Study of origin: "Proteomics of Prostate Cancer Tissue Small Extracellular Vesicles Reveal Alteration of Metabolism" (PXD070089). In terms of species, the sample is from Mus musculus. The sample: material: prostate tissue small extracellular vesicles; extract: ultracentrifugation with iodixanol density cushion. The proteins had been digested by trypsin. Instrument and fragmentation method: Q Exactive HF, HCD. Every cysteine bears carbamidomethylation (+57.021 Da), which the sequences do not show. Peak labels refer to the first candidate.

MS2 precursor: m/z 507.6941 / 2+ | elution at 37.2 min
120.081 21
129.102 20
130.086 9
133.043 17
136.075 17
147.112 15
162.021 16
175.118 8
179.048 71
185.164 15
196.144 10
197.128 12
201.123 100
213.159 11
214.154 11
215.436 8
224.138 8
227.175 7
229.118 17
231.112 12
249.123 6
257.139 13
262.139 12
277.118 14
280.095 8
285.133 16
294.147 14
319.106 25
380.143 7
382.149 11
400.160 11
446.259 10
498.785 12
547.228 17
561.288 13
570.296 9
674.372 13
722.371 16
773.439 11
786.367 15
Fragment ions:
* 179.048 = y1
* 280.095 = y2
* 285.133 = b2
* 400.160 = b3
* 547.228 = b4
* 319.106 = y3-H2O
* 382.149 = b3-H2O
* 257.139 = a2
* 120.081 = Imm-F
* 133.043 = Imm-C(cam)
First choice: HFDFMGTC, confident, 99%
PTMs: only the fixed ones; Calculated monoisotopic mass: 1013.3735 Da; Mass error: +0.1 ppm; Cleavages seen: 5 of 7; From protein: Mucin-2 (Fcgbpl1, E9PVG8); Position in protein: 849-856; Precursor neutral mass: 1013.374 Da; Termini: one end was not made by the enzyme; Order taken from the database: H1-F2, M5-G6